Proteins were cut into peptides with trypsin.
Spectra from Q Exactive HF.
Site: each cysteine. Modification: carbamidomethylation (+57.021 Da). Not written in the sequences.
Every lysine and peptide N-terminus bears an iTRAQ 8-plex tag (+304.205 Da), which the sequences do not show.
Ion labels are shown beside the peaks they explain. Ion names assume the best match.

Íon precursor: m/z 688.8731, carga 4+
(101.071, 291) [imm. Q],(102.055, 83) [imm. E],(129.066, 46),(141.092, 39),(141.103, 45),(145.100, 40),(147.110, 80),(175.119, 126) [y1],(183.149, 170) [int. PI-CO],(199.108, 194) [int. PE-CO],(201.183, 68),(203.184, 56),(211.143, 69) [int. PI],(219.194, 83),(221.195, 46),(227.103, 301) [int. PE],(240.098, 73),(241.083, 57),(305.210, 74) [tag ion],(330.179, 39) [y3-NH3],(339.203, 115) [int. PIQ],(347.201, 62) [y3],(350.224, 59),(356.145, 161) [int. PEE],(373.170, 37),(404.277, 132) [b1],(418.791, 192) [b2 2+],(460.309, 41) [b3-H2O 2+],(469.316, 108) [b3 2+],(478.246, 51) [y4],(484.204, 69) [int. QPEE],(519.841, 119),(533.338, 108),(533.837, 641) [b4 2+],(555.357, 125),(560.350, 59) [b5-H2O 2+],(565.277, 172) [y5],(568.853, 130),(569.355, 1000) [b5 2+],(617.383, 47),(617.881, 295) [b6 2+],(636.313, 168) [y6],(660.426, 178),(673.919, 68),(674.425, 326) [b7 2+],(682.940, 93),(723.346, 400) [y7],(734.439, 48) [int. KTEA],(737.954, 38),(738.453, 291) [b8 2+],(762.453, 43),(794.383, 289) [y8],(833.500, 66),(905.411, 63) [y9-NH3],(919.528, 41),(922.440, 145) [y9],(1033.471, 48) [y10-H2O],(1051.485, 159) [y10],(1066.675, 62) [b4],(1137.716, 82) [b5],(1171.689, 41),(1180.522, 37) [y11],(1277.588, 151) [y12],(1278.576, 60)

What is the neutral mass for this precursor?
Result 2751.463 Da; calc: (m/z − 1.00728) × 4.

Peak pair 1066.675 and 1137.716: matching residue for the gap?
Spacing 71.041 -> alanine (A), residue mass 71.037.

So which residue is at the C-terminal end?
Arginine (R).

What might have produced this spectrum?
VKTEAPIQPEEQASASMTAR (prob. 99%)